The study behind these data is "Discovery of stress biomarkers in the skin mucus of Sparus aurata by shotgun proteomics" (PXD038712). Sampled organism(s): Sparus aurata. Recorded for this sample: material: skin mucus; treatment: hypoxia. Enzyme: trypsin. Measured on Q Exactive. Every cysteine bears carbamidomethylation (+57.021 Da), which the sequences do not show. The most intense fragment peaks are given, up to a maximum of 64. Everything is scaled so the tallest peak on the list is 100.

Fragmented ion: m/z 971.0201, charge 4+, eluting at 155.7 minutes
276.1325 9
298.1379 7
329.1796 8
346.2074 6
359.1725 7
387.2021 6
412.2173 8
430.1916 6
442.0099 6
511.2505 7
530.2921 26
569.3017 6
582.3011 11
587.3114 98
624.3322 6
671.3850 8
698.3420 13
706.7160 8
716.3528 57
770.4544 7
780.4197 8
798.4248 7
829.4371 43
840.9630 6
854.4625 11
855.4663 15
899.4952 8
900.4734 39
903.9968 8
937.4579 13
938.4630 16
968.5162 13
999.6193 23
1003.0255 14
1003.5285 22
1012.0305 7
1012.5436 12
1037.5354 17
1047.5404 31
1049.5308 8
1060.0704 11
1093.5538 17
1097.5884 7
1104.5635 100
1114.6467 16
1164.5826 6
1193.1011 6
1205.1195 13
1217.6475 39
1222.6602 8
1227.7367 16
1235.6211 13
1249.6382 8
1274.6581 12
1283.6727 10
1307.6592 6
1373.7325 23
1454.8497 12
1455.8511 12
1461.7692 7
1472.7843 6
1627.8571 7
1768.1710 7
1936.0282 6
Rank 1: AWGPGLEGGIVGKPAAFVVESIGTDVGVLGFAIEGPSQAK
Posterior probability: 0.99
PTMs: none
Mass error: +2.6 ppm
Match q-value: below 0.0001
Protein match: Filamin B (FLNB, A0A671XTP3)
Order not shown by the fragments: A1-L6, E7-I10, G12-K13, P14-A16, F17-V18, I22-D25, G27-V28, P36-S37, Q38-K40
Identified fragments:
346.2074  y3
530.2921  y5
587.3114  y6
716.3528  y7
829.4371  y8
900.4734  y9
1047.5404  y10
1104.5635  y11
1217.6475  y12
1373.7325  y14
582.3011  b6
938.4630  b10
1037.5354  b11
1222.6602  b13
1461.7692  b16
854.4625  b18++
903.9968  b19++
1936.0282  b20
968.5162  b20++
1012.0305  b21++
1205.1195  b25++
329.1796  y3-NH3
569.3017  y6-H2O
698.3420  y7-H2O
1003.0255  b21-H2O++
1274.6581  b27-NH3++
276.1325  int. GFA
387.2021  int. PAAF
511.2505  int. PGLEGG
1003.5285  b21-H2O++ M+1